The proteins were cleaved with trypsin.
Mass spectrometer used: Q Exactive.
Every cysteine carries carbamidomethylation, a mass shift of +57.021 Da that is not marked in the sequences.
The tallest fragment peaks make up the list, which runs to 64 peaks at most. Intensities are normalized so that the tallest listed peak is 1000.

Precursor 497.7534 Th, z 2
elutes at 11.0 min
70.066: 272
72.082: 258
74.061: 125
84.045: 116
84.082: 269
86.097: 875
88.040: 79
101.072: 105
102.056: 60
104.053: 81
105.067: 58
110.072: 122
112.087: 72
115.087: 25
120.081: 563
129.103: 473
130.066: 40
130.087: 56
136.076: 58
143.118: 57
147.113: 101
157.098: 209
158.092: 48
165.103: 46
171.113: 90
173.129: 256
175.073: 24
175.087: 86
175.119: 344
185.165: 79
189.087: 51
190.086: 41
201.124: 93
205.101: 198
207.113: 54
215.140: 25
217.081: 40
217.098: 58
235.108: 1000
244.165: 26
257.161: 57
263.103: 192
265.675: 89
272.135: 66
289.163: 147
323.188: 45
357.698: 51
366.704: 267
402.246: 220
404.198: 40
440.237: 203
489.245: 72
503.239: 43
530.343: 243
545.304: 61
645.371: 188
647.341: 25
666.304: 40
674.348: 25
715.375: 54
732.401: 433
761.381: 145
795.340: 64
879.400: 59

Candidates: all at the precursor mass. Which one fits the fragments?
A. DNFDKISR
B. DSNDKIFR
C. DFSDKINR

C, namely DFSDKINR.

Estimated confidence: 99%
Annotation: imm K-NH3 = 84.082, imm L/I = 86.097, a1 = 88.040, imm R-NH3 = 112.087, imm F = 120.081, y1-NH3 = 158.092, y1 = 175.119, a2 = 235.108, y4-NH3^2 = 257.161, b2 = 263.103, y4^2 = 265.675, y2-NH3 = 272.135, y2 = 289.163, y5^2 = 323.188, y6-H2O^2 = 357.698, y6^2 = 366.704, y3 = 402.246, y7^2 = 440.237, y4 = 530.343, y5 = 645.371, y6-NH3 = 715.375, y6 = 732.401